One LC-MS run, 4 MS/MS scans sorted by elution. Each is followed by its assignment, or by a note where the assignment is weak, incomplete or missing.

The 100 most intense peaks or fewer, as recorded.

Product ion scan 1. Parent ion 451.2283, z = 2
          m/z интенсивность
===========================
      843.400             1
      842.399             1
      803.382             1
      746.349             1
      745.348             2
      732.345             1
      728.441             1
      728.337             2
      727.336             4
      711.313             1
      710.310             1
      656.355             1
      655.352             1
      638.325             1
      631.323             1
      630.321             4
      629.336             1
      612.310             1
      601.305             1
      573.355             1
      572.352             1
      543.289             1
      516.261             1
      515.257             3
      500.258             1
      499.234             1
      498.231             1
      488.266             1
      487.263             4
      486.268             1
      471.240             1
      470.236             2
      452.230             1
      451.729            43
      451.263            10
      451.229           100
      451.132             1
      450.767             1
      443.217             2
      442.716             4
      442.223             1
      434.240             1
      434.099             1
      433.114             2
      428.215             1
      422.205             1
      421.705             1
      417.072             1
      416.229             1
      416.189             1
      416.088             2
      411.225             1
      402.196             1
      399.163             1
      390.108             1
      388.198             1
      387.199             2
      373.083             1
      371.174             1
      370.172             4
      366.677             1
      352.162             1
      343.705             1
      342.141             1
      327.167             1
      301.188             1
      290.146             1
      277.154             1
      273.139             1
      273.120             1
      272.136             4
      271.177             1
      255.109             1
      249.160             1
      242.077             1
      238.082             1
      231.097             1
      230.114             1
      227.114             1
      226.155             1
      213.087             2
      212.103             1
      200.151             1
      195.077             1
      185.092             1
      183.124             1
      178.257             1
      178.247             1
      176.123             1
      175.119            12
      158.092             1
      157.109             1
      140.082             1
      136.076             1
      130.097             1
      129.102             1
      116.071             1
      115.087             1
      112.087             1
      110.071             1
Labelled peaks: 112.087 imm(R-NH3), 157.109 y1-H2O, 158.092 y1-NH3, 175.119 y1, 176.123 y1 M+1, 185.092 internal PD-CO, 213.087 internal PD, 255.109 b2-NH3, 272.136 b2, 273.120 y2-NH3, 273.139 b2 M+1, 290.146 y2, 342.141 b3-NH3, 370.172 y3-NH3, 371.174 y3-NH3 M+1, 387.199 y3, 399.163 b4-NH3, 416.189 b4, 442.223 p-H2O++, 442.716 p-NH3++, 443.217 p-NH3++ M+1, 451.229 p++, 451.729 p++ M+1, 452.230 p++ M+2, 486.268 y4, 487.263 a5, 488.266 a5 M+1, 498.231 b5-NH3, 499.234 b5-NH3 M+1, 515.257 b5, 516.261 b5 M+1, 543.289 y5, 612.310 b6, 630.321 y6, 631.323 y6 M+1, 710.310 b7-NH3, 711.313 b7-NH3 M+1, 727.336 b7, 728.337 b7 M+1, 745.348 y7, 746.349 y7 M+1
Top candidate: RDSGVPDR
Confidence in the match: 99%
Modifications: none
Chemical formula: C35H60N14O14
Theoretical neutral mass: 900.4413 Da
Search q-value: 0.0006
Protein: Immunoglobulin kappa variable 2-30 (IGKV2-30, P06310)

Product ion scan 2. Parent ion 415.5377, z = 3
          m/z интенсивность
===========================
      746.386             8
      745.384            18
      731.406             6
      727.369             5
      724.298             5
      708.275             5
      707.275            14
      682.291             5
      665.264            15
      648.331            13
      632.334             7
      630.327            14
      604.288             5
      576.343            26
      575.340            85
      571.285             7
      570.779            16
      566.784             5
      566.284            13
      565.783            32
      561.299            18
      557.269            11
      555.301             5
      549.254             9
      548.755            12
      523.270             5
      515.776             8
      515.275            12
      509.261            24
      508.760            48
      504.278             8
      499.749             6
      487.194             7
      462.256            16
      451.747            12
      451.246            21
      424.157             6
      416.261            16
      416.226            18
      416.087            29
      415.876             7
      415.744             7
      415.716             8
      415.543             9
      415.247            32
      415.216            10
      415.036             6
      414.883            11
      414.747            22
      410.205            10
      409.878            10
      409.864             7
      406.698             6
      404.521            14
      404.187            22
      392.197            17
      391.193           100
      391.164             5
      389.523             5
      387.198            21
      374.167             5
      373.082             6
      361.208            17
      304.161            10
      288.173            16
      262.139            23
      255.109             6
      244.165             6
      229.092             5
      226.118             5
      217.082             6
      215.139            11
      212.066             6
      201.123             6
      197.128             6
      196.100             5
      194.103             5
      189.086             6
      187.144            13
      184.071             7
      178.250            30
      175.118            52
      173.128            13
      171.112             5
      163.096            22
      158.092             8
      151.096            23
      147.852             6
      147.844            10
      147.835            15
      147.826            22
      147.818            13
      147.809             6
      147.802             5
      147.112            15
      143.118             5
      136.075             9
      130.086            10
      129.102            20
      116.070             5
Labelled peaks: 158.092 y1-NH3, 175.118 y1, 196.100 y3++, 212.066 b2-NH3, 229.092 b2, 304.161 y2, 374.167 y3-NH3, 391.193 y3, 392.197 y3 M+1, 409.864 p-NH3+++, 451.246 y8++, 451.747 y8++ M+1, 499.749 y9-H2O++, 504.278 y4, 508.760 y9++, 509.261 y9++ M+1, 557.269 y10-NH3++, 561.299 y5, 565.783 y10++, 566.284 y10++ M+1, 566.784 y10++ M+2, 630.327 y6-H2O, 648.331 y6, 724.298 b7-NH3, 727.369 y7-H2O, 745.384 y7, 746.386 y7 M+1
Top candidate: NNN(deam)RPSGISER
Confidence in the match: 99%
Modifications: deamidation on N3
Chemical formula: C48H81N19O20
Theoretical neutral mass: 1243.5905 Da
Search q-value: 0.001
Protein: Immunoglobulin lambda variable 10-54 (IGLV10-54, A0A075B6I4)

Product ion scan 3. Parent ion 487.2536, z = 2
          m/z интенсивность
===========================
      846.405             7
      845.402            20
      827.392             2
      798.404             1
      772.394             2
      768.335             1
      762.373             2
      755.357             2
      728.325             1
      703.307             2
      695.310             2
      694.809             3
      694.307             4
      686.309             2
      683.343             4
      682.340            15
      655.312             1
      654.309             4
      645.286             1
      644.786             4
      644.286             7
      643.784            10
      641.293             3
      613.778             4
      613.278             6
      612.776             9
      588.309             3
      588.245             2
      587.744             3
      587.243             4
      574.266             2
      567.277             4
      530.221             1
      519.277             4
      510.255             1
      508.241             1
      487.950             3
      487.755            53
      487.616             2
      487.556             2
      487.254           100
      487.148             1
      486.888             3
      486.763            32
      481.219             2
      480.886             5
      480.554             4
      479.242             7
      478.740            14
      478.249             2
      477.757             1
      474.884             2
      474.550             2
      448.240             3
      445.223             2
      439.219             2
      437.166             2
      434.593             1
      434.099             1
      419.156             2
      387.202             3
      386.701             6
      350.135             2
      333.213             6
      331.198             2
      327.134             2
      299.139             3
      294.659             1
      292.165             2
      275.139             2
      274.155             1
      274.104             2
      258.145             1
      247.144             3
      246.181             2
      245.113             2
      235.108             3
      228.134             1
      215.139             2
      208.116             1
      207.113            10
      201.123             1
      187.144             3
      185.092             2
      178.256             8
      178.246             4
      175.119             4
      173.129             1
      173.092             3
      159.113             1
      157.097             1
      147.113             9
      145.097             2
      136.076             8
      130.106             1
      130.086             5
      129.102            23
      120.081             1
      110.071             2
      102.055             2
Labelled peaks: 129.102 y1-H2O, 130.086 y1-NH3, 130.106 y1-H2O M+1, 136.076 imm(Y), 147.113 y1, 246.181 y2, 274.104 internal ADS, 274.155 b2-H2O, 275.139 b2-NH3, 292.165 b2, 333.213 y3, 350.135 internal YAD, 437.166 internal YADS, 448.240 y4, 478.249 p-H2O++, 478.740 p-NH3++, 479.242 p-NH3++ M+1, 487.254 p++, 487.755 p++ M+1, 519.277 y5, 641.293 b5, 682.340 y6, 683.343 y6 M+1, 728.325 b6, 827.392 b7, 845.402 y7, 846.405 y7 M+1
Top candidate: KYYADSVK
Confidence in the match: 99%
Modifications: none
Chemical formula: C45H68N10O14
Theoretical neutral mass: 972.4916 Da
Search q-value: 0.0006

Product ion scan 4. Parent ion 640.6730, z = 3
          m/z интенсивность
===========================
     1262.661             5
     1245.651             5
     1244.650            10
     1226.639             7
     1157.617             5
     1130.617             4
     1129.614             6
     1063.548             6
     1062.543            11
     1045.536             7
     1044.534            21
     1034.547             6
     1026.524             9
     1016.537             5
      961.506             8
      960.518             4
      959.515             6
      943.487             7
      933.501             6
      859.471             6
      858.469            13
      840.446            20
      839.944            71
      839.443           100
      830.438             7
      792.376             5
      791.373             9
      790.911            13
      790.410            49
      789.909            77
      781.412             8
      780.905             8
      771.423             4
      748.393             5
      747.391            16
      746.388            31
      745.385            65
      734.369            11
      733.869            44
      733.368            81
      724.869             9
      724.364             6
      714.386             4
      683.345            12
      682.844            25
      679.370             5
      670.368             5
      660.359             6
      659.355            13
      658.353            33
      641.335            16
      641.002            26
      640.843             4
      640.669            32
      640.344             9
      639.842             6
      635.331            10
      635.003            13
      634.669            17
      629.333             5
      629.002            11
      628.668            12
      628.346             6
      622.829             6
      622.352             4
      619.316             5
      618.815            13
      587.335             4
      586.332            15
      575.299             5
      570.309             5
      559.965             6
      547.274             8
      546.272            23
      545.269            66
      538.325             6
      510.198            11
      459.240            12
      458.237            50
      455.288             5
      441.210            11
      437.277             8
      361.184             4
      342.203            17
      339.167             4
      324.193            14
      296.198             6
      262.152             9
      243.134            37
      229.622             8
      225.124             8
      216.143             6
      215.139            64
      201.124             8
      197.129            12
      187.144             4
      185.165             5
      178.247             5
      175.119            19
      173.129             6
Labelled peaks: no assignments
Top candidate: not identified

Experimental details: The sample was prepared from Homo sapiens. The sample: material: blood plasma IgG; clinical group: healthy control. Proteolysis was carried out with trypsin. Fragment spectra were generated by HCD and measured on Orbitrap Fusion Lumos.